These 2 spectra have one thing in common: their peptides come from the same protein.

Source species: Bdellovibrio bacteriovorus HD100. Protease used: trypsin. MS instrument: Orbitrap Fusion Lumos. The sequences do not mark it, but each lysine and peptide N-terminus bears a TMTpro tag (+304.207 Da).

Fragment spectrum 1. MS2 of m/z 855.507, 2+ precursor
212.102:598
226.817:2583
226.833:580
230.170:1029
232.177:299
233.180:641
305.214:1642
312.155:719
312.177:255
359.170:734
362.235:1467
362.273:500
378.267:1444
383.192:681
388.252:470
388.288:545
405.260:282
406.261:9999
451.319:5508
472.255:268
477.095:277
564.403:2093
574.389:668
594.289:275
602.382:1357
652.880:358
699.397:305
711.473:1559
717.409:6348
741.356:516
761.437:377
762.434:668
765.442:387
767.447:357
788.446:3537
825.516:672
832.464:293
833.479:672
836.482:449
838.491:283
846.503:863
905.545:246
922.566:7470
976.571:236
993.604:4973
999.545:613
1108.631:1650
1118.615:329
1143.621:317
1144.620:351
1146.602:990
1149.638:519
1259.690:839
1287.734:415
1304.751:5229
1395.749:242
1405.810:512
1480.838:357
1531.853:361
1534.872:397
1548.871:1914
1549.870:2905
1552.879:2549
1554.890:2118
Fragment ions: 451.32 -> y1 +K, 564.40 -> y2 +L, 711.47 -> y3 +F, 825.52 -> y4 +N, 922.57 -> y5 +P, 993.60 -> y6 +A, 1108.63 -> y7 +D, 1304.75 -> y9 +PV, 652.88 -> y9++, 406.26 -> b1 +T, 602.38 -> b3 +PV, 717.41 -> b4 +D, 788.45 -> b5 +A, 999.55 -> b7 +PN, 1146.60 -> b8 +F, 1259.69 -> b9 +L, 905.55 -> y5-NH3, 976.57 -> y6-NH3, 1287.73 -> y9-NH3, 699.40 -> b4-H2O, 378.27 -> a1, 574.39 -> a3, 1118.62 -> a8, 846.50 -> prec-H2O++, 212.10 -> PN internal, 312.16 -> PVD internal, 359.17 -> PNF internal, 383.19 -> PVDA internal, 472.26 -> PNFL internal, 594.29 -> PVDAPN internal, 305.21 -> intact tag
Top candidate: TPVDAPNFLK
Posterior probability: 0.99
Other candidates: none

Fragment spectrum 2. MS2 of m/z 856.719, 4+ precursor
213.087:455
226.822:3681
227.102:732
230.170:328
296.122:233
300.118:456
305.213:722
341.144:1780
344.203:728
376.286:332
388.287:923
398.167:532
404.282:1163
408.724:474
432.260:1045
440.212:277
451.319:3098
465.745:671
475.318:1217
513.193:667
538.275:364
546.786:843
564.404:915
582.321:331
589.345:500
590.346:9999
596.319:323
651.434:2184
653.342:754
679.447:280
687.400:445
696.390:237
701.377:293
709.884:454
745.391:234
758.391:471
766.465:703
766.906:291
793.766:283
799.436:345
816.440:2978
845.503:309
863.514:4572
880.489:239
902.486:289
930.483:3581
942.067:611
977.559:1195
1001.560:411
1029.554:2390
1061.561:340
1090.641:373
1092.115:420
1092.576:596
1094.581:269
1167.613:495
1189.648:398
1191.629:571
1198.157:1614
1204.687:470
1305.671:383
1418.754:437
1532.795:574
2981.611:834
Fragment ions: 451.32 -> y1 +K, 564.40 -> y2 +L, 651.43 -> y3 +S, 766.47 -> y4 +D, 863.51 -> y5 +P, 432.26 -> y5++, 977.56 -> y6 +N, 1090.64 -> y7 +L, 1204.69 -> y8 +N, 942.07 -> y11++ +FKV, 1092.12 -> y14++ +GQD, 1198.16 -> y16++ +PD, 404.28 -> b1 +V, 475.32 -> b2 +A, 590.35 -> b3 +D, 687.40 -> b4 +P, 816.44 -> b5 +E, 930.48 -> b6 +N, 1029.55 -> b7 +V, 1167.61 -> b16++, 845.50 -> y5-H2O, 1189.65 -> y16-NH3++, 376.29 -> a1, 902.49 -> a6, 1001.56 -> a7, 213.09 -> DP internal, 227.10 -> PE internal, 300.12 -> PDS internal, 341.14 -> PEN internal, 398.17 -> PDGQ internal, 440.21 -> PENV internal, 513.19 -> PDGQD internal, 679.45 -> FKV internal, 305.21 -> intact tag
Top candidate: VADPENVPDGQDFKVNLNPDSLK
Posterior probability: 0.99
Other candidates: none

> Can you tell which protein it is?
Glutamine--tRNA ligase (glnS, Q6MN89).

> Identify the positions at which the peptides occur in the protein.
TPVDAPNFLK (12-21), VADPENVPDGQDFKVNLNPDSLK (490-512).

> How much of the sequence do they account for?
6%, that is 33 of 564 residues.